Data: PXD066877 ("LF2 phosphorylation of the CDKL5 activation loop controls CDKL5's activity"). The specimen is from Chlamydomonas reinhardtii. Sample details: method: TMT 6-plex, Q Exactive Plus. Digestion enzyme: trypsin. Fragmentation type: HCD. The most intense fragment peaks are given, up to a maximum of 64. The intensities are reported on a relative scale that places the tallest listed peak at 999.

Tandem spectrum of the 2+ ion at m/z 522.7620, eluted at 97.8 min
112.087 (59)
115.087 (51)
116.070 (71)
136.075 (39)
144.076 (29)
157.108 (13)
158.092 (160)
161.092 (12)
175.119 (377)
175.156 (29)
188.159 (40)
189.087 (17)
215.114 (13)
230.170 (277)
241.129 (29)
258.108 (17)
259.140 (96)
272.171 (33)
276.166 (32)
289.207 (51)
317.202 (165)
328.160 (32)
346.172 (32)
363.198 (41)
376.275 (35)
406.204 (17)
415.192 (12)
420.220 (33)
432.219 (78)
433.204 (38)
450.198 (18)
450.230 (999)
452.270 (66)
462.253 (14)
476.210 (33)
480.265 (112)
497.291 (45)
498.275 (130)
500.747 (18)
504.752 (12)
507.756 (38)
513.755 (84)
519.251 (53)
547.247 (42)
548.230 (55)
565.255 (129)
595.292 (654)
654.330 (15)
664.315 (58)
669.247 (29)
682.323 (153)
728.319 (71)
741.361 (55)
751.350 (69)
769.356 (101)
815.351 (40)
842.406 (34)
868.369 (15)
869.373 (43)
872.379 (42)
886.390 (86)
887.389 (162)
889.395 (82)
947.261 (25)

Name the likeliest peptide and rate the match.
1. [+229.1629]-SYN[+0.9840]SSTR - 99%

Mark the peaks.
y(1) at 175.119 | y(2) at 276.166 | y(3) at 363.198 | y(4) at 450.230 | y(5) at 565.255 | y(6) at 728.319 | b(1) at 317.202 | b(2) at 480.265 | b(3) at 595.292 | b(4) at 682.323 | b(5) at 769.356 | y(1)-H2O at 157.108 | y(1)-NH3 at 158.092 | y(2)-NH3 at 259.140 | y(3)-NH3 at 346.172 | y(4)-H2O at 432.219 | y(4)-NH3 at 433.204 | y(5)-H2O at 547.247 | y(5)-NH3 at 548.230 | b(2)-H2O at 462.253 | b(4)-H2O at 664.315 | b(5)-H2O at 751.350 | a(1) at 289.207 | a(2) at 452.270 | a(4) at 654.330 | a(5) at 741.361 | precursor-H2O²⁺ at 513.755 | int(ST-CO) at 161.092 | int(ST) at 189.087 | imm(R-NH3) at 112.087 | imm(Y) at 136.075 | whole tag at 230.170